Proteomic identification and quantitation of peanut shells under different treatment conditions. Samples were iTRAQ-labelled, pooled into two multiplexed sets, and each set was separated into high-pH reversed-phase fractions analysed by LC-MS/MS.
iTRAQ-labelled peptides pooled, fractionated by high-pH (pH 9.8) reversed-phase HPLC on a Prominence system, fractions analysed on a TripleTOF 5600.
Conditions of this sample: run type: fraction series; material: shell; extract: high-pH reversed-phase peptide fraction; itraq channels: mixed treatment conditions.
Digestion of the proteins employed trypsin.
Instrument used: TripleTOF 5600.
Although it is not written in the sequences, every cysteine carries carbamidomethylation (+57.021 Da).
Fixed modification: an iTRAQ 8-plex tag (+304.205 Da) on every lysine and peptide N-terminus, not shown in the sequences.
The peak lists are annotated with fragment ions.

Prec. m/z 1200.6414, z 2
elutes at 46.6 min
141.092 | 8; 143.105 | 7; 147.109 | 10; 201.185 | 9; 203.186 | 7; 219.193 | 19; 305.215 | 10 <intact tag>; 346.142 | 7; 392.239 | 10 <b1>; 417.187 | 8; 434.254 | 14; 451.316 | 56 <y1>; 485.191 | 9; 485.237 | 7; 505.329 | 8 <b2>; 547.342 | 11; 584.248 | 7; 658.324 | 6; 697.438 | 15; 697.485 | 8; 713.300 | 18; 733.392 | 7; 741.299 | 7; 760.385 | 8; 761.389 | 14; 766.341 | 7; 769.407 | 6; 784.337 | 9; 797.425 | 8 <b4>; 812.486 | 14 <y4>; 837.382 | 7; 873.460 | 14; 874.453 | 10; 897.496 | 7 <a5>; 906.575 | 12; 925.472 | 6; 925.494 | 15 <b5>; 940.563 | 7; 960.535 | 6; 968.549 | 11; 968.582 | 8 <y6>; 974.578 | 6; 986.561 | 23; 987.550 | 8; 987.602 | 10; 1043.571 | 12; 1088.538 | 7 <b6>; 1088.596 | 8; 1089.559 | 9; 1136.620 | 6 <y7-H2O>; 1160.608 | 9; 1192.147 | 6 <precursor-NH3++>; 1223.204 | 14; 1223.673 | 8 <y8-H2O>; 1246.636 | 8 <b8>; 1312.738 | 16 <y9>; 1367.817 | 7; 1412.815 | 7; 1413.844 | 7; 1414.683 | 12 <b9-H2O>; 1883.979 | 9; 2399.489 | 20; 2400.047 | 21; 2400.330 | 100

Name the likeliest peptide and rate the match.
SLYEQYASWGVDFVK, very strong

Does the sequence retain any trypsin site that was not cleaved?
No, none.

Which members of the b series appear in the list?
b1, b2, b4, b5, b6 and b8.

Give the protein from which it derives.
Alpha-galactosidase (Ahy_B10g101837, A0A444X0K5), residues 201 to 215 (other genes whose proteins hold it: 1).

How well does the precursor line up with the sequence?
The theoretical m/z is 1200.6384, which gives an error of +2.5 ppm.